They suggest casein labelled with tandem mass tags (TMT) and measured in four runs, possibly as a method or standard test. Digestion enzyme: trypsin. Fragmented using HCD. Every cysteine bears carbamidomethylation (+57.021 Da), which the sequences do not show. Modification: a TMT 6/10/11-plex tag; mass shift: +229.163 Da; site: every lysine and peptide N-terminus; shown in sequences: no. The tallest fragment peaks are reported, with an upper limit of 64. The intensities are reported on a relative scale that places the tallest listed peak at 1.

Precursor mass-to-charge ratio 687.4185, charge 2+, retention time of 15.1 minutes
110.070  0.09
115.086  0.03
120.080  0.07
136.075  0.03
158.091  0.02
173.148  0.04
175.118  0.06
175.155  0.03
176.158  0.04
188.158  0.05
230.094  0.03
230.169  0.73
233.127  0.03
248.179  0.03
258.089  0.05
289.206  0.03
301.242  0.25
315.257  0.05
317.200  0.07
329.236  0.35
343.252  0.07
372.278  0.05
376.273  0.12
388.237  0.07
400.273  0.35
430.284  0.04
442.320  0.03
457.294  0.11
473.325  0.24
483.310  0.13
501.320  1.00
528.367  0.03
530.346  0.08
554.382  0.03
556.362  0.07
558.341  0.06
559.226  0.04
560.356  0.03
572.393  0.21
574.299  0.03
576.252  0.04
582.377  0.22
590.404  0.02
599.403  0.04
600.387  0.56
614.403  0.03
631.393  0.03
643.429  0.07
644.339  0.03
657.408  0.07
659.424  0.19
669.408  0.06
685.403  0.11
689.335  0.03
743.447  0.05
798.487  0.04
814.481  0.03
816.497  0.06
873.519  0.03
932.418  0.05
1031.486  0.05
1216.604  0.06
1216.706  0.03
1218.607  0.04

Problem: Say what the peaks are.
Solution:
tag ion 230.169
a1 289.206
b1 317.200
y1 376.273
b2 388.237
y2 473.325
b3-H2O 483.310
b3 501.320
y3 560.356
b4 614.403
y4 631.393
b5 743.447
b6 814.481
y6 873.519

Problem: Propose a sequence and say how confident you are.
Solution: SAILEASPK [very strong, 99%]

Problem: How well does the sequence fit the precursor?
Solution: Computed m/z 687.4239, giving -7.8 ppm error.

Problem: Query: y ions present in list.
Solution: y1, y2, y3, y4 and y6.

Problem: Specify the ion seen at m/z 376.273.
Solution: Ion: y1. m/z: 376.273. Corresponds to the last residue (K), charge 1+.

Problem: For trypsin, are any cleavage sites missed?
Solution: There are none.